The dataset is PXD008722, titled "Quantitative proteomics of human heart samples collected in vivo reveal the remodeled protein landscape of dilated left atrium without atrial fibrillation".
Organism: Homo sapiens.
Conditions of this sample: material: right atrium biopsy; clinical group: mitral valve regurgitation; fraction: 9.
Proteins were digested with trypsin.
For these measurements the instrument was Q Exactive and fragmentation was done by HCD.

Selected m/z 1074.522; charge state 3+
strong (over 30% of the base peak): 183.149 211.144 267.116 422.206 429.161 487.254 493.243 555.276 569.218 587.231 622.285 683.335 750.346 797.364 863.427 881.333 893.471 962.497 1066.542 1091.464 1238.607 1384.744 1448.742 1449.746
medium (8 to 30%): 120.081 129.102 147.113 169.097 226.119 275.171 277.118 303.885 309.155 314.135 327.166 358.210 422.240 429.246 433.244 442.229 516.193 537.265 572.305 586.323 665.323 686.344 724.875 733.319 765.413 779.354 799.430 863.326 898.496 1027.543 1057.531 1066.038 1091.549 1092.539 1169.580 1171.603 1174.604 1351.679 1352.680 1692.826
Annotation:
ion	m/z
y1	147.113
y2	275.171
y3	422.206
y4	493.243
y5	622.285
y6	750.346
y7	863.427
y8	962.497
y10	1238.607
y11	1351.679
y12	1448.742
y12++	724.875
y19++	1066.038
b8	881.333
b10	1091.464
y1-H2O	129.102
y3-CH4SO	358.210
y4-CH4SO	429.246
y6-CH4SO	686.344
y6-NH3	733.319
y7-CH4SO	799.430
y8-CH4SO	898.496
y9-CH4SO	1027.543
y9-H2O++	537.265
y10-CH4SO	1174.604
y12-CH4SO	1384.744
y19-NH3++	1057.531
b8-H2O	863.326
a2	267.116
internal PAG	226.119
internal PTD	314.135
internal PAGT	327.166
internal PTDD	429.161
internal IQEA	442.229
internal PLFE	487.254
internal PTDDS	516.193
internal PAGTLD	555.276
internal PLFEV	586.323
internal PTDDSA	587.231
immonium F	120.081
y11 isotope	1352.680
y12 isotope	1449.746
Top candidate: MYPTDDSAPLPAGTLDQPLFEVIQEAM[Oxidation]QK
How sure: almost certain, 99%
Alternative assignments: n/a
Modified residues: oxidation on M27 | Elemental formula: C142H221N33O48S2 | Theoretical neutral mass: 3220.5308 Da | Explained intensity: 70% | Bond coverage: 13 of 28 | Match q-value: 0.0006 | Protein match: Glycogen debranching enzyme (AGL, P35573) | Taxon: Homo sapiens | Stretches of unproven order: M1-A8, P9-L10, P11-Q17, F20-E21